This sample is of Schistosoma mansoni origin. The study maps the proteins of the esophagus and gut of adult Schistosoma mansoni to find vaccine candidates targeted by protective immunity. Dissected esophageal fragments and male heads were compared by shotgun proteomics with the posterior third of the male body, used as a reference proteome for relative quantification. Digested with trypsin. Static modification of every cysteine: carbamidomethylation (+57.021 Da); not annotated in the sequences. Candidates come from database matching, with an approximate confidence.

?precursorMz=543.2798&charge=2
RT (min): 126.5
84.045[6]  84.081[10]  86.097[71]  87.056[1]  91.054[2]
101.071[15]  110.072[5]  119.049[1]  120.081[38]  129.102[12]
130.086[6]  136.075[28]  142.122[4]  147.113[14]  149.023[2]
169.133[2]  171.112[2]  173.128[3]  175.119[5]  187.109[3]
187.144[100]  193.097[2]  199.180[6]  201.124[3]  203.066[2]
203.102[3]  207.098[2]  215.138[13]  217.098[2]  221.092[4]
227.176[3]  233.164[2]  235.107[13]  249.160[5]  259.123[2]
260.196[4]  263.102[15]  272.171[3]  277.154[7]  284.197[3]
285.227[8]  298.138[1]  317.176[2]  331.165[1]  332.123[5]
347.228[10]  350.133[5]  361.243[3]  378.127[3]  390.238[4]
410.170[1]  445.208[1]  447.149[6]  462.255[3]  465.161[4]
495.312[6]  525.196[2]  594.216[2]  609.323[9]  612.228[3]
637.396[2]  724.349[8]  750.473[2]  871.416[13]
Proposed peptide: TLFDFDSIK, probability 99%
Modified residues: none; Elemental formula: C51H76N10O16; Precursor mass error: +0.9 ppm; Matched intensity: 70%; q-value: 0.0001; Protein match: phosphoglucomutase (alpha-D-glucose-1,6-bisphosphate-dependent) (A0A5K4FE41); Organism: Schistosoma mansoni; Neutral mass: 1084.545 Da; Residues the ladder does not order: T1-L2
Interpreted peaks: 84.081 (Imm-K-NH3), 86.097 (Imm-L/I), 120.081 (Imm-F), 129.102 (y1-H2O), 130.086 (y1-NH3), 147.113 (y1), 173.128 (int SI-CO), 187.144 (a2), 201.124 (int SI), 203.066 (int DS), 215.138 (b2), 235.107 (int FD-CO), 260.196 (y2), 263.102 (int FD), 332.123 (int FDS-H2O), 347.228 (y3), 350.133 (int FDS), 378.127 (int DFD), 410.170 (int FDF), 462.255 (y4), 465.161 (int DFDS), 525.196 (int FDFD), 609.323 (y5), 724.349 (y6), 871.416 (y7)